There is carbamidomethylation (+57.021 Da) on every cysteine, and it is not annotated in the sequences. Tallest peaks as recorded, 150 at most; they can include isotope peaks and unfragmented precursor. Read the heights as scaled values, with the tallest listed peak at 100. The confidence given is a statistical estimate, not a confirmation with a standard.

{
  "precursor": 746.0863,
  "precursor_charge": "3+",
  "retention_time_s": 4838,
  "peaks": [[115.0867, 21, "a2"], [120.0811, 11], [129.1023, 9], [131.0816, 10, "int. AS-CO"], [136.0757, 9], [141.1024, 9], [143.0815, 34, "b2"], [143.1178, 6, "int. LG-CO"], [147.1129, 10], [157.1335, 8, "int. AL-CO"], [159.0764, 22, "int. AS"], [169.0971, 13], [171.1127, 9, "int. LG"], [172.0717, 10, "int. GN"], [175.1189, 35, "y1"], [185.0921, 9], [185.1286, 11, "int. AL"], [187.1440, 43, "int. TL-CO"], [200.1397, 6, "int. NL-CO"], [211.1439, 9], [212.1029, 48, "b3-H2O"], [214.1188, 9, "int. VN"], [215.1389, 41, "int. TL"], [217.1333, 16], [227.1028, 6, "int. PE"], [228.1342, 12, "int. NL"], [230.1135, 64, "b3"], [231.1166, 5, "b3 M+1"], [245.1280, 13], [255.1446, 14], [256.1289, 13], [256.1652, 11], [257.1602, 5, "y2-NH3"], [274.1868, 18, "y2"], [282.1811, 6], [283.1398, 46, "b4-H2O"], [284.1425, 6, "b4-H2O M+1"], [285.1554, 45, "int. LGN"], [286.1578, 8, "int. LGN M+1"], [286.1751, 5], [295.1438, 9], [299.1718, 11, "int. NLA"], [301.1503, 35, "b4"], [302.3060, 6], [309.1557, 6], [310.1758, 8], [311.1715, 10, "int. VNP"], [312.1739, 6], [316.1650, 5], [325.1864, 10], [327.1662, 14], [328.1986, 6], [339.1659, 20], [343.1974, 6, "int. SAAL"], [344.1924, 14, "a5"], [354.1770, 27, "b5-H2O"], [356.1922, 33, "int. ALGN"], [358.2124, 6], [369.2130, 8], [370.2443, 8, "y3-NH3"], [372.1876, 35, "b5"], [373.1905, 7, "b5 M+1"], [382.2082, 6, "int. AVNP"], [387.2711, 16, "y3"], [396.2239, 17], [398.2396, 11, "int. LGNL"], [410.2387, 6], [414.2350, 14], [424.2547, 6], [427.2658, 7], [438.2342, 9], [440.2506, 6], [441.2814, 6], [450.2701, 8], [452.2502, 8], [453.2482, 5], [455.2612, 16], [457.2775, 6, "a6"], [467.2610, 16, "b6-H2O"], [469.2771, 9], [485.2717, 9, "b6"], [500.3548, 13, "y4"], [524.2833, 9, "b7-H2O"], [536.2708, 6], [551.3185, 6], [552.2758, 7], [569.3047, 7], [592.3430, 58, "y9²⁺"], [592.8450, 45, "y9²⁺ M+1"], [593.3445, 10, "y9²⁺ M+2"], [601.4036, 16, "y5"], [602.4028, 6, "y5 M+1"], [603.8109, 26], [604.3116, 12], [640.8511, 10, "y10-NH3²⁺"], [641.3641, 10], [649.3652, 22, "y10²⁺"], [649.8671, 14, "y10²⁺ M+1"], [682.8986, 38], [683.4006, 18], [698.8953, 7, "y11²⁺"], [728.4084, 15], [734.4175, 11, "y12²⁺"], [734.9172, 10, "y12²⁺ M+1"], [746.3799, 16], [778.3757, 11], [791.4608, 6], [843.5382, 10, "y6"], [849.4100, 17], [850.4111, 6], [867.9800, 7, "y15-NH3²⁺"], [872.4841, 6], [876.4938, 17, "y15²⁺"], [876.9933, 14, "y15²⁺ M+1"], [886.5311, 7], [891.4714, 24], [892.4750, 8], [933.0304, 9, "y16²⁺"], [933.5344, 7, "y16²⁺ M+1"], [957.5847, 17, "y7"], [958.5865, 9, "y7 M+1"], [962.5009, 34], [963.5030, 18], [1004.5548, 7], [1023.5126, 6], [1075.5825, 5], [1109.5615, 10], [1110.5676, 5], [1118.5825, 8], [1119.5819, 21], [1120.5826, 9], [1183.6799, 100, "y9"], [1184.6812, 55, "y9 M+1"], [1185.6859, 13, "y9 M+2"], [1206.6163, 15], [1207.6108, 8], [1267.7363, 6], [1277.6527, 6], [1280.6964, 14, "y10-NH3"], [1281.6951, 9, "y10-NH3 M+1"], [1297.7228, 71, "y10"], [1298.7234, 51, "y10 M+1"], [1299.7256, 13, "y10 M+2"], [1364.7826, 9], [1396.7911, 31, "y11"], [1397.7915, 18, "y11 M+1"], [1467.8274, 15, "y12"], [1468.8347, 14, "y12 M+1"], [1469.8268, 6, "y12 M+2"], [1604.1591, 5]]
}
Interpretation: AASAALGNLAVNPENK[+114.0429]TLIVR
Assignment confidence: 0.99
Modified residues: a diglycine remnant of ubiquitin on K16 | Calculated mass: 2235.2335 Da | Intensity explained: 66% | Bond coverage: 16 of 20 | Protein match: Vacuolar protein 8 (A0A0F7STC1) | Location: 96-116 | Organism: Phaffia rhodozyma | Order not fixed by the main ion series: G7-L9, P13-E14
Likely co-fragmented peptide: GVVCLAYSPLAQGR, charge 2, m/z 745.89; its peaks: 256.1652 (b3) | 728.4084 (y7) | 850.4111 (b8) | 891.4714 (y8) | 962.5009 (y9) | 1075.5825 (y10)

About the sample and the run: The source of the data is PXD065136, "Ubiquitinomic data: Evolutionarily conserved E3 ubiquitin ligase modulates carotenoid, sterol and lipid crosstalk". The sample under study is from Phaffia rhodozyma. The protease used was trypsin. Spectra were acquired by HCD fragmentation; the instrument was Q Exactive HF-X.